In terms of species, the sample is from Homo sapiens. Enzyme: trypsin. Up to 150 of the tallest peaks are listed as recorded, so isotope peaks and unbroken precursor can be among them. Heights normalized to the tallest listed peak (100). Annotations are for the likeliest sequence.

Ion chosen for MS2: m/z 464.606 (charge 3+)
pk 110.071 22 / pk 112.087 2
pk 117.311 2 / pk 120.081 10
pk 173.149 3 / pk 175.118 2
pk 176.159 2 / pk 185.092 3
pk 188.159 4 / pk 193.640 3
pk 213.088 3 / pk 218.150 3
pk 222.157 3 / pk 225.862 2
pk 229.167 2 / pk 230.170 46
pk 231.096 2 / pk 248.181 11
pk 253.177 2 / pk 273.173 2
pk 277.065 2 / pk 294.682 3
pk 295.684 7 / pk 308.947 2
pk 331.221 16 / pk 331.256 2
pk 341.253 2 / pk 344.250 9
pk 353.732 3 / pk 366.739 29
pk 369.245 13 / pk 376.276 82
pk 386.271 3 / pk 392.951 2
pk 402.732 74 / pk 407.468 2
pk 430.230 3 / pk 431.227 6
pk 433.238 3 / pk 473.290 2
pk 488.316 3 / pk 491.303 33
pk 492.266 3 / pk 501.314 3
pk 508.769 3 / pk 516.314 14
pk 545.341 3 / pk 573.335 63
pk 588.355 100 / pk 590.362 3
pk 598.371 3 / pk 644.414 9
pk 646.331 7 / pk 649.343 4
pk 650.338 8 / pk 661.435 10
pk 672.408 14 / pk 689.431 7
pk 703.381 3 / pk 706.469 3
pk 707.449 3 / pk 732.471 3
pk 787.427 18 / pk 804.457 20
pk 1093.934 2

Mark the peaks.
376.28 -> y1; 491.30 -> y2; 588.36 -> y3; 294.68 -> y3(2+); 703.38 -> y4; 386.27 -> b1; 193.64 -> b1(2+); 590.36 -> b3; 295.68 -> b3(2+); 689.43 -> b4; 804.46 -> b5; 402.73 -> b5(2+); 508.77 -> b7(2+); 473.29 -> y2-18; 516.31 -> b2-17; 573.34 -> b3-17; 672.41 -> b4-17; 787.43 -> b5-17; 661.44 -> a4; 185.09 -> int DP-28; 213.09 -> int DP; 112.09 -> immonium R-17; 120.08 -> immonium F; 230.17 -> cleaved tag

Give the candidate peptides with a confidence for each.
[TMT6plex]-RFGVDPDK[TMT6plex] (near certain, 99%)

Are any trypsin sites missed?
The peptide has 1, after R1.

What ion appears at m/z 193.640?
mz=193.640; ion=b1(2+); description=the first residue (R), charge 2+